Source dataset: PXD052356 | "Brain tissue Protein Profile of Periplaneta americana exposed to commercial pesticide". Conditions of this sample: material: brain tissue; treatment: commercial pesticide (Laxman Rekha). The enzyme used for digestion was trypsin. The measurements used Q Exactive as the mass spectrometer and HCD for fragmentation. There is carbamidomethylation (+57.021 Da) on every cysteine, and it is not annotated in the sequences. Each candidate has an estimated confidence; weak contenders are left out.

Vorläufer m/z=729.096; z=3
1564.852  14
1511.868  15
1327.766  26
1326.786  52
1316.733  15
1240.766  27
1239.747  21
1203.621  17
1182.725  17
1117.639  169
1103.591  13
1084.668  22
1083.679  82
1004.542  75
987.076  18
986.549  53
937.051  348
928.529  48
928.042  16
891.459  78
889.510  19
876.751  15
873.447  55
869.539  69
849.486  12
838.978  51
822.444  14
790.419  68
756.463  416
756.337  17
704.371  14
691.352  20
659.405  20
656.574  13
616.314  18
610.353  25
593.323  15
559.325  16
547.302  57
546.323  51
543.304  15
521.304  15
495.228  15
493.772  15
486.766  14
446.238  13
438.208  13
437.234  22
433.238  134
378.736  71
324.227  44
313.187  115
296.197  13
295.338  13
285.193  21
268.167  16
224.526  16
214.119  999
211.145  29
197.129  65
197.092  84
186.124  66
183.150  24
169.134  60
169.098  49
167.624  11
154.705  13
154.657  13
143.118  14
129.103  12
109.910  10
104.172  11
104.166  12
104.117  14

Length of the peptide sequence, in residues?
Peptide length = 22 residues.

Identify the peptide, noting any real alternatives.
VNVPVVGGHSGVTIIPLISQAK
How sure: firm

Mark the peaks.
129.10 y(1)-H2O | 169.13 internal VP-CO | 183.15 internal IP-CO | 186.12 a(2) | 197.09 b(2)-NH3 | 197.13 internal VP | 211.15 internal IP | 214.12 b(2) | 285.19 a(3) | 296.20 internal VPV | 313.19 b(3) | 324.23 internal IIP | 378.74 y(7)^2+ | 433.24 y(4) | 546.32 y(5) | 593.32 b(13)-H2O^2+ | 610.35 internal PLISQA | 659.41 y(6) | 756.46 y(7) | 838.98 y(17)^2+ | 869.54 y(8) | 928.04 y(19)-H2O^2+ | 928.53 y(19)-NH3^2+ | 937.05 y(19)^2+ | 1083.68 y(10) | 1182.73 y(11) | 1239.75 y(12) | 1316.73 b(14) | 1326.79 y(13)

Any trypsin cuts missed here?
No, none.

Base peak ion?
Peak m/z 214.119 -> b(2): the first 2 residues (VN), charge 1+.

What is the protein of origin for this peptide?
Malate dehydrogenase, mitochondrial (ANN_07100, A0ABQ8THH7), residues 223 to 244; it is shared, with other genes numbering 1.

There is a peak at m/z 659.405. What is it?
m/z 659.405 is due to y(6), that is, the last 6 residues (LISQAK), charge 1+.